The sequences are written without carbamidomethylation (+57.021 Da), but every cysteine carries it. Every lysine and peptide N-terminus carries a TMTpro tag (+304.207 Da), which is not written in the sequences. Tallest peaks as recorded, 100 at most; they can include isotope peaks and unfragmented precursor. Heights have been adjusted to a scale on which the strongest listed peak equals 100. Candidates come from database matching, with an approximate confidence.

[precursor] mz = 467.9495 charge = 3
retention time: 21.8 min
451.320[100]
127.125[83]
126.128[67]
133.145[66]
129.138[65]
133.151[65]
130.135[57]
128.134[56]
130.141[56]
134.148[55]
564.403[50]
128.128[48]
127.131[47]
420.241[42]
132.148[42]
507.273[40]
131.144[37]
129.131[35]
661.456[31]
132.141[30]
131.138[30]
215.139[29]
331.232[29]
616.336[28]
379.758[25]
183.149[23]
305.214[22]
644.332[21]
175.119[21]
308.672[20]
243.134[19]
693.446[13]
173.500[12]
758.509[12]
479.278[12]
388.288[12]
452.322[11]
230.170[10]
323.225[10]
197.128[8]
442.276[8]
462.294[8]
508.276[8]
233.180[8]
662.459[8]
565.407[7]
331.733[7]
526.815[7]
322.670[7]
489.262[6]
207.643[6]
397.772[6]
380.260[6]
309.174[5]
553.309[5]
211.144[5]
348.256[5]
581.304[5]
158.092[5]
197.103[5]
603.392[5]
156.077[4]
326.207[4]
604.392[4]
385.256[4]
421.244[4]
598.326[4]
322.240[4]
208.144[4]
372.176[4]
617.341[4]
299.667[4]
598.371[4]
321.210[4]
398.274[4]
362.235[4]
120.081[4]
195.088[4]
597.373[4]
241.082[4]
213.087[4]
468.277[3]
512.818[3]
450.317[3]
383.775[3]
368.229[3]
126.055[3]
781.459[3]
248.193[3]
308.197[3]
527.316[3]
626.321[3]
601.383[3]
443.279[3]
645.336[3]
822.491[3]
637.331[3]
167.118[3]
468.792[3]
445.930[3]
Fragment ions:
- 451.320: y1
- 564.403: y2
- 661.456: y3
- 331.232: y3^2
- 758.509: y4
- 379.758: y4^2
- 420.241: b1
- 507.273: b2
- 644.332: b3
- 322.670: b3^2
- 489.262: b2-H2O
- 626.321: b3-H2O
- 479.278: a2
- 616.336: a3
- 183.149: int. PL-CO
- 211.144: int. PL
- 308.197: int. PPL
- 305.214: tag ion
- 126.128: tag reporter
- 127.125: tag reporter
- 127.131: tag reporter
- 128.128: tag reporter
- 128.134: tag reporter
- 129.131: tag reporter
- 129.138: tag reporter
- 130.135: tag reporter
- 130.141: tag reporter
- 131.138: tag reporter
- 131.144: tag reporter
- 132.141: tag reporter
- 132.148: tag reporter
- 133.145: tag reporter
- 133.151: tag reporter
- 134.148: tag reporter
- 331.733: y3^2 M+1
- 380.260: y4^2 M+1
- 421.244: b1 M+1
- 452.322: y1 M+1
- 508.276: b2 M+1
- 565.407: y2 M+1
- 617.341: a3 M+1
- 645.336: b3 M+1
- 662.459: y3 M+1
Candidates, best first: {"DSHPPLK": "98%"}
Modified residues: only the fixed ones
Molecular formula: C51[13C]14H106N12[15N]4O17
Calculated mass: 1400.8273 Da
Mass error: -0.4 ppm
Backbone bonds with an ion: 6 of 6
Protein match: Pro-interleukin-16 (Il16, A0A8I6AF93)
Protein positions: 675-681
Species: Rattus norvegicus
Observed mass: 1400.827 Da
Stretches of unproven order: none

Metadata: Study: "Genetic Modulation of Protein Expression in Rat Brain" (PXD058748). Sample organism: Rattus norvegicus. The sample: material: whole brain. Digestion: trypsin. Spectra were recorded on Orbitrap Fusion using HCD fragmentation.